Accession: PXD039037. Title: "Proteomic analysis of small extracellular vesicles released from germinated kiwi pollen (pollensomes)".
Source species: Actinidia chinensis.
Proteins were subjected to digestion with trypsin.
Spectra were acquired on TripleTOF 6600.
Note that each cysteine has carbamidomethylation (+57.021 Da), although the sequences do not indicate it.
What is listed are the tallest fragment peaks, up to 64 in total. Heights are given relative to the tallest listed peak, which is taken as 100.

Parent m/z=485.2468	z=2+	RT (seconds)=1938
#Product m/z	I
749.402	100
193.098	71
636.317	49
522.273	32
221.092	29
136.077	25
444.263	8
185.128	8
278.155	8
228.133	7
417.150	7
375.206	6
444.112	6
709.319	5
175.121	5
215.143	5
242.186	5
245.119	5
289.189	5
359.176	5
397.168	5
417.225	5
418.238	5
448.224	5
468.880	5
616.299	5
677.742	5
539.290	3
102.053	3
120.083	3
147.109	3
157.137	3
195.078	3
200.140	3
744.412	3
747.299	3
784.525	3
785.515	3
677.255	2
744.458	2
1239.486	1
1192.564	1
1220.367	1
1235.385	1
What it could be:
  GYINPFMK (highly likely, 95%)
PTMs: none | Molecular formula: C46H68N10O11S | Calculated mass: 968.4790 Da | Share of listed intensity explained: 72% | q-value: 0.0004 | Measured neutral mass: 968.479 Da
Ion assignments: F immonium at 120.083, Y immonium at 136.077, a2 at 193.098, internal-IN-CO at 200.140, b2 at 221.092, internal-IN at 228.133, y2 at 278.155, y6++ at 375.206, b4 at 448.224, y4 at 522.273, y5 at 636.317, y6 at 749.402